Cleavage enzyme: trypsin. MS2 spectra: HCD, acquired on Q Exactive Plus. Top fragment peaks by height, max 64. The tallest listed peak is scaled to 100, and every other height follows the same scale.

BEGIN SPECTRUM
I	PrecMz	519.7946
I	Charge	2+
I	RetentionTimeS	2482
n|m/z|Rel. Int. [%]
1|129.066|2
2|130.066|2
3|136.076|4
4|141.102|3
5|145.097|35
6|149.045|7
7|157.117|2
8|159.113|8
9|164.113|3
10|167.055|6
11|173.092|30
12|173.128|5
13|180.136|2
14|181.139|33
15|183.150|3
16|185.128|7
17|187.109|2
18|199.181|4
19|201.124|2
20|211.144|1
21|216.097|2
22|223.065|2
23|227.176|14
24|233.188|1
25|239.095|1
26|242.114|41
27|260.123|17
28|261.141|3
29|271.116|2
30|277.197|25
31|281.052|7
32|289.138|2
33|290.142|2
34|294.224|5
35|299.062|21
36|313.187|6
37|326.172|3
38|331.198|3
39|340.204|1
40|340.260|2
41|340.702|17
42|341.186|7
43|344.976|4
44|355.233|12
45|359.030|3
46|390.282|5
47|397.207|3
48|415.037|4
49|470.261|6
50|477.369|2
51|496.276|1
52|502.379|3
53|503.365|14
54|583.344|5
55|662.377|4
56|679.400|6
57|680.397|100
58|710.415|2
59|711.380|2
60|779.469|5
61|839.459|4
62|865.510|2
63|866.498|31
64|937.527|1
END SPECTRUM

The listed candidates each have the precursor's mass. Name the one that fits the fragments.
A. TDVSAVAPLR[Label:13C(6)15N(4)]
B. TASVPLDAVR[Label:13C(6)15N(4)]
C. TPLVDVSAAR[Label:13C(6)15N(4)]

Answer B: TASVPLDAVR[Label:13C(6)15N(4)]. Matching the b and y ions to the spectrum gives 2 for A, 11 for B and 2 for C.

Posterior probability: 99%
Assigned peaks:
y1 +R[Label:13C(6)15N(4)]: 185.128
y3 +AV: 355.233
y4 +D: 470.261
y5 +L: 583.344
y6 +P: 680.397
y6 2+: 340.702
y7 +V: 779.469
y8 +S: 866.498
y9 +A: 937.527
b2 +TA: 173.092
b3 +S: 260.123
b3-H2O: 242.114
b4-H2O: 341.186
a2: 145.097
int SV-CO: 159.113
int PL-CO: 183.150
int SV: 187.109
int PL: 211.144
int PLD: 326.172
int PLDA: 397.207
int PLDAV: 496.276